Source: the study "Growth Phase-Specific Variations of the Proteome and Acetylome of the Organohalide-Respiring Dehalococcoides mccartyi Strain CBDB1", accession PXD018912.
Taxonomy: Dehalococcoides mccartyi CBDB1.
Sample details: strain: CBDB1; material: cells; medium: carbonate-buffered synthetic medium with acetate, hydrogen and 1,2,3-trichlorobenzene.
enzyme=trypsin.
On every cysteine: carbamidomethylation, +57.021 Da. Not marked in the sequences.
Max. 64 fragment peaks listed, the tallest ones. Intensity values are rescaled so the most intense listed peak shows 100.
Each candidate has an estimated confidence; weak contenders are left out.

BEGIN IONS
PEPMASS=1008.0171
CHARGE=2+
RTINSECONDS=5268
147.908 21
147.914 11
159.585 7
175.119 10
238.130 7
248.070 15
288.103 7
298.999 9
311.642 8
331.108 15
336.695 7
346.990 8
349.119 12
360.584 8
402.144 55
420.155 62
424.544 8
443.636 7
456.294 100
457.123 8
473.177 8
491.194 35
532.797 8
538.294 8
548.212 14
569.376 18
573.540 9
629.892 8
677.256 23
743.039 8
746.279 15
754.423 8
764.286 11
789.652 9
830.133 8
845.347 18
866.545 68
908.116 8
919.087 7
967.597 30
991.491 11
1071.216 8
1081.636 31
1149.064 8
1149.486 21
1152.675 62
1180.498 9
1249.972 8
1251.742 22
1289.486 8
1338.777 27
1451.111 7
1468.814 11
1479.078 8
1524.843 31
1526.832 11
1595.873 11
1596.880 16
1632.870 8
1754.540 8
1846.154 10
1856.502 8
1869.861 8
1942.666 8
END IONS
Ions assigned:
175.119	y1
456.294	y4
569.376	y5
866.545	y8
967.597	y9
1081.636	y10
1152.675	y11
1251.742	y12
1338.777	y13
1524.843	y15
1595.873	y16
248.070	b2
349.119	b3
420.155	b4
491.194	b5
548.212	b6
677.256	b7
764.286	b8
1149.486	b12
331.108	b3-H2O
402.144	b4-H2O
473.177	b5-H2O
746.279	b8-H2O
845.347	b9-H2O
1596.880	y16 13C
Sequence: (carb)-GM(ox)TAAGESVANTPSLLPALR (high, 90%)
Molecular formula: C84H143N25O30S
Calculated monoisotopic mass: 2014.0153 Da
Precursor mass error: +2.1 ppm
Backbone bonds with an ion: 14 of 19
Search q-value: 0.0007
Protein: DAK2 domain protein (cbdbA1187, A0A916KMW4)
Position in protein: 163-182
Observed mass: 2014.020 Da
Residues whose order the peaks leave open: G1-M2, P13-L15, P17-L19